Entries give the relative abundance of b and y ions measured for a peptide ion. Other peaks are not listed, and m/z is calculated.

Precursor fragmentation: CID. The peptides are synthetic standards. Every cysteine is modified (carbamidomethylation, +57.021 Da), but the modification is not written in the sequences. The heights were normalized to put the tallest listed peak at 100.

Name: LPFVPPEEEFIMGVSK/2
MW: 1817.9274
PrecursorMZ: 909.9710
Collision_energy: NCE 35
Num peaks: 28
333.21 1 y(3)
358.21 6 b(3)
390.23 1 y(4)
457.28 20 b(4)
521.28 1 y(5)
554.33 1 b(5)
633.31 1 y(11)++
634.36 1 y(6)
651.39 1 b(6)
681.83 60 y(12)++
731.37 3 y(13)++
780.43 1 b(7)
781.43 1 y(7)
804.90 1 y(14)++
1038.51 1 b(9)
1039.51 1 y(9)
1168.56 1 y(10)
1185.58 1 b(10)
1265.61 6 y(11)
1298.67 1 b(11)
1362.66 100 y(12)
1429.71 1 b(12)
1461.73 3 y(13)
1486.73 1 b(13)
1585.80 1 b(14)
1608.80 2 y(14)
1672.83 1 b(15)
1705.85 1 y(15)

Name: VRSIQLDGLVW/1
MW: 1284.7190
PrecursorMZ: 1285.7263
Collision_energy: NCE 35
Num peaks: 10
456.29 1 b(4)
474.27 1 y(4)
584.35 3 b(5)
589.30 1 y(5)
697.44 5 b(6)
812.46 100 b(7)
830.44 1 y(7)
869.48 2 b(8)
982.57 2 b(9)
1081.64 9 b(10)

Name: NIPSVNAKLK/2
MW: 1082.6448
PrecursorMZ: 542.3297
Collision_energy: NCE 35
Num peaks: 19
228.13 12 b(2)
260.20 1 y(2)
325.19 1 b(3)
388.29 1 y(3)
412.22 1 b(4)
428.77 100 y(8)++
459.33 1 y(4)
469.28 1 b(9)++
485.31 2 y(9)++
511.29 1 b(5)
573.37 1 y(5)
625.33 1 b(6)
672.44 1 y(6)
696.37 1 b(7)
759.47 2 y(7)
824.46 1 b(8)
856.53 93 y(8)
937.55 1 b(9)
969.61 1 y(9)

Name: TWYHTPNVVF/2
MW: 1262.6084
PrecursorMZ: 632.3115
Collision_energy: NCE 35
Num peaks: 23
265.15 11 y(2)
288.13 3 b(2)
345.16 1 b(5)++
364.22 1 y(3)
393.68 1 b(6)++
407.22 1 y(7)++
450.70 2 b(7)++
451.20 2 b(3)
478.27 1 y(4)
488.75 1 y(8)++
500.24 44 b(8)++
549.77 100 b(9)++
575.32 14 y(5)
581.79 1 y(9)++
588.26 2 b(4)
676.37 1 y(6)
689.30 2 b(5)
786.36 2 b(6)
813.43 1 y(7)
900.40 2 b(7)
976.49 6 y(8)
999.47 27 b(8)
1098.54 7 b(9)

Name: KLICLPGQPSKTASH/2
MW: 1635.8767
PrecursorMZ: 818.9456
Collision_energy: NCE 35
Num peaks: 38
242.19 1 b(2)
243.11 2 y(2)
314.15 3 y(3)
355.27 6 b(3)
364.19 1 y(7)++
391.73 1 b(7)++
415.19 6 y(4)
428.22 1 y(8)++
504.29 1 b(9)++
505.26 1 y(10)++
515.30 6 b(4)
543.29 4 y(5)
561.80 3 y(11)++
628.39 34 b(5)
630.32 2 y(6)
641.81 3 y(12)++
662.38 3 b(12)++
697.89 17 b(13)++
698.36 17 y(13)++
725.44 4 b(6)
727.37 43 y(7)
741.41 21 b(14)++
754.90 26 y(14)++
782.46 6 b(7)
855.43 4 y(8)
910.52 38 b(8)
912.45 8 y(9)
1007.57 1 b(9)
1009.51 100 y(10)
1094.60 2 b(10)
1122.59 9 y(11)
1222.70 10 b(11)
1282.62 11 y(12)
1323.75 2 b(12)
1394.78 10 b(13)
1395.70 8 y(13)
1481.81 16 b(14)
1508.79 1 y(14)

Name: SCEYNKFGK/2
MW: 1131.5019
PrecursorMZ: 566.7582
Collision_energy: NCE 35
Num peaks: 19
204.13 17 y(2)
240.15 1 y(4)++
248.07 32 b(2)
297.17 1 y(5)++
351.20 39 y(3)
377.11 23 b(3)
443.23 4 y(7)++
465.19 1 b(7)++
479.30 15 y(4)
493.71 6 b(8)++
523.24 39 y(8)++
540.18 20 b(4)
593.34 28 y(5)
654.22 5 b(5)
756.40 79 y(6)
782.31 7 b(6)
885.45 100 y(7)
929.38 27 b(7)
986.40 21 b(8)